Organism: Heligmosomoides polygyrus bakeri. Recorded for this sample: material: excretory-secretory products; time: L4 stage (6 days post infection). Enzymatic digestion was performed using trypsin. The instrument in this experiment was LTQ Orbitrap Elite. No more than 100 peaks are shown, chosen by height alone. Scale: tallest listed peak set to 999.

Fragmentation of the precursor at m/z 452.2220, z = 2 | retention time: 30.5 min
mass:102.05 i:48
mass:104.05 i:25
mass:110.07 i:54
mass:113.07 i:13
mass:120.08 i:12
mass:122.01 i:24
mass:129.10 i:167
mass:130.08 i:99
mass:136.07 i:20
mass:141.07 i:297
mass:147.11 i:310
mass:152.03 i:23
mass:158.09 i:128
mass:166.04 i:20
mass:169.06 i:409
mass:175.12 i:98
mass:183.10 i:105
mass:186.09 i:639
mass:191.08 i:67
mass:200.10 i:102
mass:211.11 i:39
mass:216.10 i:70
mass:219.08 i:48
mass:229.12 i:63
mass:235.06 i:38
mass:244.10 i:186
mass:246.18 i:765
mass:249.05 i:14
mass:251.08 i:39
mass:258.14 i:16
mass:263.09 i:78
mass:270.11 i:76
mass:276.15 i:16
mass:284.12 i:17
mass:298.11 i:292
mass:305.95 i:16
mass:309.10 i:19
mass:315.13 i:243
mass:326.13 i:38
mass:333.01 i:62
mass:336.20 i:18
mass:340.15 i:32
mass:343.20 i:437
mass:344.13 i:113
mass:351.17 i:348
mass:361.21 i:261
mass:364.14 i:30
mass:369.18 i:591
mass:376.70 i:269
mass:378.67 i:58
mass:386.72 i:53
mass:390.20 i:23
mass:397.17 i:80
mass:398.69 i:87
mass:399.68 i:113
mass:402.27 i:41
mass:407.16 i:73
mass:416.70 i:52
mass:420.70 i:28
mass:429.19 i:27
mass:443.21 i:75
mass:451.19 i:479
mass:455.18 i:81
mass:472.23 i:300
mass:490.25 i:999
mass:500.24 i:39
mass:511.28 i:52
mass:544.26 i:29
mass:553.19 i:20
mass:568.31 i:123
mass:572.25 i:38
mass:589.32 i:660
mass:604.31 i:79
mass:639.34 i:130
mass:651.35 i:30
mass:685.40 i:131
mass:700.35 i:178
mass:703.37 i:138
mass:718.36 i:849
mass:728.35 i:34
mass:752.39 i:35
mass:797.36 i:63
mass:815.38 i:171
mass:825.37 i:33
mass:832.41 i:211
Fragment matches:
- 147.11: y1
- 246.18: y2
- 361.21: y3
- 490.25: y4
- 589.32: y5
- 718.36: y6
- 832.41: y7
- 416.70: y7++
- 186.09: b2
- 315.13: b3
- 343.20: y3-H2O
- 472.23: y4-H2O
- 700.35: y6-H2O
- 815.38: y7-NH3
- 169.06: b2-NH3
- 397.17: b4-NH3
- 158.09: a2
- 211.11: int. EV-H2O
- 229.12: int. EV
- 443.21: int. VEDV
- 102.05: imm. E
Candidate: ANEVEDVK (probable, 90%)
Chemical formula: C37H62N10O16; Calculated mass: 902.4345 Da; Precursor error: -5.6 ppm; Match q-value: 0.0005; Precursor neutral mass: 902.429 Da; Peptide ends: one end was not made by the enzyme; Order not fixed by the main ion series: none